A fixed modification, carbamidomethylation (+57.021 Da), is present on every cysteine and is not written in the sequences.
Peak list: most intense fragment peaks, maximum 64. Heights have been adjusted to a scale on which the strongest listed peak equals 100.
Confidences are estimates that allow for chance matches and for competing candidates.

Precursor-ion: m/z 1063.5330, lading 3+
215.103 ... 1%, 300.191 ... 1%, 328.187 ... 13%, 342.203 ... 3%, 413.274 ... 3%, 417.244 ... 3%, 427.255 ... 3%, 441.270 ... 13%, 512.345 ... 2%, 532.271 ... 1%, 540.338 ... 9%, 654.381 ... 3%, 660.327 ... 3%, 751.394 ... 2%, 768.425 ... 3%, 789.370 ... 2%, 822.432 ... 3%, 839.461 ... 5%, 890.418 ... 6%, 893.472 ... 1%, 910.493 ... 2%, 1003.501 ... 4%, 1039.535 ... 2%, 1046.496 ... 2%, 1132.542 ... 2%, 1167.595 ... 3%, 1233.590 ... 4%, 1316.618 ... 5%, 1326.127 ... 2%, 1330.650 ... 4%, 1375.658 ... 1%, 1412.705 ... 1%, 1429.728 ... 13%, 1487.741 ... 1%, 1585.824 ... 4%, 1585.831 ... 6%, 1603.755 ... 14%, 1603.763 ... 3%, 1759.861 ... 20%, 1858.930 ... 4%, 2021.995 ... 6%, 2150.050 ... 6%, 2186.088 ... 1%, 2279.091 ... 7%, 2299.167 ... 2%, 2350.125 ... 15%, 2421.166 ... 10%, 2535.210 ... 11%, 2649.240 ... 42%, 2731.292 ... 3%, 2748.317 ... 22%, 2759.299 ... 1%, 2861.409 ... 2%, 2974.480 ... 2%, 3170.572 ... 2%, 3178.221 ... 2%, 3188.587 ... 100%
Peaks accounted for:
b2	215.103
a3	300.191
b3	328.187
DIL internal	342.203
a4	413.274
y3	417.244
b4	441.270
a5	512.345
y4	532.271
b5	540.338
b6	654.381
y5	660.327
b7-NH3	751.394
b7	768.425
y6	789.370
b8-NH3	822.432
b8	839.461
y7	890.418
b9-NH3	893.472
b9	910.493
y8	1003.501
b10	1039.535
y9	1132.542
b11	1167.595
y10	1233.590
y22-NH3 2+	1316.618
b12	1330.650
b13-NH3	1412.705
b13	1429.728
y25 2+	1487.741
b14	1585.831
y13	1603.763
y14	1759.861
y15	1858.930
y16	2021.995
y17	2150.050
b19	2186.088
y18	2279.091
b20	2299.167
y19	2350.125
y20	2421.166
y21	2535.210
y22	2649.240
y23-NH3	2731.292
y23	2748.317
y24	2861.409
y25	2974.480
prec	3188.587
Proposed sequence: VDILVNNAAEQYVRPCITEITEQDLER
Confidence: near certain
Modifications: only the fixed ones | Formula: C136H222N38O48S | Monoisotopic mass: 3187.5819 Da | Precursor error: -1.5 ppm | Intensity explained: 92% | Measured neutral mass: 3187.577 Da

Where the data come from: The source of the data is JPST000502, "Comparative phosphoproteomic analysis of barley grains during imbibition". Recorded for this sample: organism: Hordeum vulgare; strain: Golden Promise; material: embryo; extract: phosphopeptide enrichment (HAMMOC, titania). Enzymatic digestion was performed using trypsin. Spectrometer: TripleTOF 5600.